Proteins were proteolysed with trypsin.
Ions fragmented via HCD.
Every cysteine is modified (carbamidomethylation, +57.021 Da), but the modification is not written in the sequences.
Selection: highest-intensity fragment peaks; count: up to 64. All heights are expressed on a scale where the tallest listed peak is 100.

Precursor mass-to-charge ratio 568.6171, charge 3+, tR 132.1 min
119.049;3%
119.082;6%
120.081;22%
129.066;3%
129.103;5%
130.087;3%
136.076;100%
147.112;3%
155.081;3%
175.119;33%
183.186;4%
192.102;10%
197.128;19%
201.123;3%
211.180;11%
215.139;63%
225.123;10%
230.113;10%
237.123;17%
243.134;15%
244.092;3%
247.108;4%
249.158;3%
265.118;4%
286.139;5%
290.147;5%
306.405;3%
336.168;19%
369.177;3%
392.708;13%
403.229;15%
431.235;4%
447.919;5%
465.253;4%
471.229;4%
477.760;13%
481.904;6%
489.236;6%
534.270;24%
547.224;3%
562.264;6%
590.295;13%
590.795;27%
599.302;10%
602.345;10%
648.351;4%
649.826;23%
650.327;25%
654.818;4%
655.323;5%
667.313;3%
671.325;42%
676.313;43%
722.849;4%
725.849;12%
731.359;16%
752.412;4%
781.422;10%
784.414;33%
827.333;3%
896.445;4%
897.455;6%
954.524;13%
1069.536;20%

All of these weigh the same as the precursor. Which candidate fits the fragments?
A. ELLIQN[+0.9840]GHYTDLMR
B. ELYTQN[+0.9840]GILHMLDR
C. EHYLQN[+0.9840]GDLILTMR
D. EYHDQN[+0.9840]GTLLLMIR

B fits best. For the b and y ions, the match counts are 5 for A, 15 for B, 3 for C and 1 for D.

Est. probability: 98%
Identified fragments:
  136.076 imm. Y
  175.119 y1
  215.139 a2
  225.123 b2-H2O
  230.113 TQ internal
  237.123 YT-CO internal
  243.134 b2
  244.092 QN[+0.9840] internal
  247.108 YT-H2O internal
  265.118 YT internal
  286.139 N[+0.9840]GI internal
  290.147 y2
  336.168 y5²⁺
  392.708 y6²⁺
  403.229 y3
  477.760 y8²⁺
  489.236 b4-H2O
  534.270 y4
  590.295 y10-H2O²⁺
  590.795 y10-NH3²⁺
  599.302 y10²⁺
  649.826 y11²⁺
  650.327 y11²⁺ 13C
  671.325 y5
  722.849 y12-NH3²⁺
  731.359 y12²⁺
  784.414 y6
  954.524 y8
  1069.536 y9